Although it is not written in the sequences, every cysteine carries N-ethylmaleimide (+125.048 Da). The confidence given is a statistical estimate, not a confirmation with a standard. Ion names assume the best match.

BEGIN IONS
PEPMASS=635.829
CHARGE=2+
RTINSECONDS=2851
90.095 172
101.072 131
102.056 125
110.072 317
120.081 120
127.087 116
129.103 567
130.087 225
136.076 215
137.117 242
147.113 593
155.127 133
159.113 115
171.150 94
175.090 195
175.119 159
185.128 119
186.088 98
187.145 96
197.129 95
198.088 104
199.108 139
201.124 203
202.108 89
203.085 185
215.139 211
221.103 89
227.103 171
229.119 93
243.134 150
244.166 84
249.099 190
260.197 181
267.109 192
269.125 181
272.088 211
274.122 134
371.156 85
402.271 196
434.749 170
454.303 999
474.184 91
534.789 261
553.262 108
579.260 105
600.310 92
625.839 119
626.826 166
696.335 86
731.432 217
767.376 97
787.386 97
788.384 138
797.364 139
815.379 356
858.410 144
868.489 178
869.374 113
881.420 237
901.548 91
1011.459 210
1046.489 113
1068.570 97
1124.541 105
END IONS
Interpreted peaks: y1 +K (147.11) | y2 +I (260.20) | y4 +AA (402.27) | y7 +TID (731.43) | y8 +H (868.49) | y8++ (434.75) | y10 +AE (1068.57) | y10++ (534.79) | y11++ +M (600.31) | b2 +AM (203.09) | b3 +A (274.12) | b10 (1011.46) | b11 +I (1124.54) | y1-H2O (129.10) | y1-NH3 (130.09) | a2 (175.09) | p-H2O++ (626.83) | Imm-E (102.06) | Imm-H (110.07)
Peptide: AMAEHTIDAAIK (prob. 99%)
Mods: none; Calculated mass: 1269.6387 Da; Explained intensity: 37%; Cleavages seen: 8 of 11; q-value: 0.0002; From protein: Glycerol-3-phosphate dehydrogenase (Gpo1, Q7K569); Location: 435-446; Neutral mass: 1269.643 Da; Residues the ladder does not order: T6-D8

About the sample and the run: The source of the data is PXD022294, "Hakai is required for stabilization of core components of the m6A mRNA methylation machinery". This sample is of Drosophila melanogaster origin. Sample conditions: strain: S2R+; material: cells; silac mix: Hakai knockdown (heavy) vs lacZ control knockdown (light), forward. The protein sample was treated with trypsin for digestion. Precursors were fragmented using HCD; instrument: Q Exactive Plus.